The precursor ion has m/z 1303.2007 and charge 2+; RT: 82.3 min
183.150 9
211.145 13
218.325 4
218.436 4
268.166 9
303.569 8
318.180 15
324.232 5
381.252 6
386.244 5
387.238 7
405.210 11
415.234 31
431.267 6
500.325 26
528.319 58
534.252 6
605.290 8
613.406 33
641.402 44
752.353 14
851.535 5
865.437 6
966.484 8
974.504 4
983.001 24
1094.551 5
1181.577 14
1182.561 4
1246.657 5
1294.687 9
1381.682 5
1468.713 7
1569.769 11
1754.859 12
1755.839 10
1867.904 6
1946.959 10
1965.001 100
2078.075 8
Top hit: IPIGFIPLGQTSSLSQTLFAESGNK
How sure: very strong
PTMs: none
Precursor mass error: +2.7 ppm
Explained intensity: 93%
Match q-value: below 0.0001
Precursor neutral mass: 2604.387 Da
Assignments: a2 183.150, b2 211.145, PIG internal 268.166, y3 318.180, b3 324.232, b4 381.252, y4 405.210, PIGF internal 415.234, IGFI internal 431.267, a5 500.325, b5 528.319, y5 534.252, y6 605.290, a6 613.406, b6 641.402, y7 752.353, b8 851.535, y8 865.437, y9 966.484, y19-NH3++ 974.504, y19++ 983.001, y10 1094.551, y11 1181.577, y24++ 1246.657, y12 1294.687, y13 1381.682, y14 1468.713, y15 1569.769, y17 1754.859, y18 1867.904, y19-H2O 1946.959, y19 1965.001, y20 2078.075

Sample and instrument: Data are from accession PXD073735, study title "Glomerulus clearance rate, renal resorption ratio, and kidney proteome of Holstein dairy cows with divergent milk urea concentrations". The material is from Bos taurus. Protease used: trypsin. Instrument: Q Exactive HF.